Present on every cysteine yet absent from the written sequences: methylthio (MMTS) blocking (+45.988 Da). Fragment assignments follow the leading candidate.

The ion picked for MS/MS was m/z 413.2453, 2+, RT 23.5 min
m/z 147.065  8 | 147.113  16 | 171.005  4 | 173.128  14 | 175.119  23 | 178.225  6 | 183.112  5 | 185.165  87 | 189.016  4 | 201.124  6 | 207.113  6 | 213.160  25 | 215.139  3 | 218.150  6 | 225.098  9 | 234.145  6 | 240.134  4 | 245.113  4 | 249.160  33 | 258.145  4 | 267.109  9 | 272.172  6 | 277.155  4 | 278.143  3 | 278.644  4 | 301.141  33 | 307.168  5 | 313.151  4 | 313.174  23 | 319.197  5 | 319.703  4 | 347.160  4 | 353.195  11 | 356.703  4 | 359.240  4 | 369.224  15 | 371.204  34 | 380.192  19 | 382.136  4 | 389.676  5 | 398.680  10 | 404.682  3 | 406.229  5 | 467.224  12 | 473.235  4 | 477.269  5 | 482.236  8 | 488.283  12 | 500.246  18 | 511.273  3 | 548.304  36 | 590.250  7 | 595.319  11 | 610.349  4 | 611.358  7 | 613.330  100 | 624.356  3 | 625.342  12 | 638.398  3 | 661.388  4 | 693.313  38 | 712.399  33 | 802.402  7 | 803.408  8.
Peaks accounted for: {"y1 +K": 147.113, "y2 +S": 234.145, "y3 +H": 371.204, "y4 +E": 500.246, "y5 +L": 613.330, "y5^2": 307.168, "y6 +V": 712.399, "y6^2": 356.703, "b2 +LV": 213.160, "y3-H2O": 353.195, "y4-H2O": 482.236, "y5-H2O": 595.319, "a2": 185.165, "int HS": 225.098, "int EH": 267.109, "int LEH": 380.192, "int LEHS": 467.224}
Proposed peptides:
  LVLEHSK	0.99
Modifications: none | Formula: C37H64N10O11 | Monoisotopic mass: 824.4756 Da | Error: +0.5 ppm | Intensity explained: 49% | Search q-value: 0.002 | Protein match: Protein virilizer homolog (Virma, A2AIV2) | Location: 1458-1464 | Organism: Mus musculus | Neutral mass: 824.476 Da | Residues whose order the peaks leave open: none

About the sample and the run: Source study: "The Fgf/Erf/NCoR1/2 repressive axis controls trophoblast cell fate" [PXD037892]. Organism: Mus musculus. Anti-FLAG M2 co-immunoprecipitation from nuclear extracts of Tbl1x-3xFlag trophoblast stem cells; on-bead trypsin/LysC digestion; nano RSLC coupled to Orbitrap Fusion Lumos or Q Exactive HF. Recorded for this sample: strain: TSGFP trophoblast stem cell line; material: trophoblast stem cells; genotype: Tbl1x-3xFlag overexpression; treatment: PD0325901; dose: 3 µM; extract: anti-FLAG co-immunoprecipitation of nuclear extract, on-bead digest; method: Orbitrap Fusion Lumos. Digestion of the proteins employed trypsin. These are HCD spectra.